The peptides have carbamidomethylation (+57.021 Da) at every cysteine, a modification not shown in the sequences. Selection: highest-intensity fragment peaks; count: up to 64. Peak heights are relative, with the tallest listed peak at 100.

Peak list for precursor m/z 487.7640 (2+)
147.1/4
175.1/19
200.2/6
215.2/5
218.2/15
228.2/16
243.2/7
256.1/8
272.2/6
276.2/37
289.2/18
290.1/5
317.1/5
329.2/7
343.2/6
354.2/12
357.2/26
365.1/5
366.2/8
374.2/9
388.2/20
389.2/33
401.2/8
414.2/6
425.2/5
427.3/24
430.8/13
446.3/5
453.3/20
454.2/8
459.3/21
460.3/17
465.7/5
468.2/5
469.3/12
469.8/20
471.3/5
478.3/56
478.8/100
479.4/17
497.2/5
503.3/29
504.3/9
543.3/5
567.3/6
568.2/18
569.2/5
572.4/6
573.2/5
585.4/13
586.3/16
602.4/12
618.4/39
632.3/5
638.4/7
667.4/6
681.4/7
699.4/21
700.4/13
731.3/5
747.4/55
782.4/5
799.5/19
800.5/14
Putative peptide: GGIEQTLTR (0.99)
Modified residues: none; Monoisotopic mass: 973.5193 Da; Intensity explained: 48%; Bond coverage: 7 of 8; Protein's organism: Prymnesium parvum
Peak labels: 175.1 = y1, 200.2 = a3, 228.2 = b3, 276.2 = y2, 329.2 = a4, 357.2 = b4, 374.2 = y6++, 389.2 = y3, 430.8 = y7++, 459.3 = y8++, 468.2 = b5-NH3, 478.8 = precursor-H2O++, 568.2 = b6-H2O, 586.3 = b6, 618.4 = y5, 681.4 = b7-H2O, 699.4 = b7, 747.4 = y6, 782.4 = b8-H2O

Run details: The analysed material came from Prymnesium parvum. Experimental condition: strain: 12B1; material: lyophilized cell pellet; extract: tryptic peptides (urea/SDS lysate). The proteins had been digested by trypsin. The instrument was Orbitrap Fusion, and the fragmentation method was CID. Fragment tolerance: 0.5 m/z.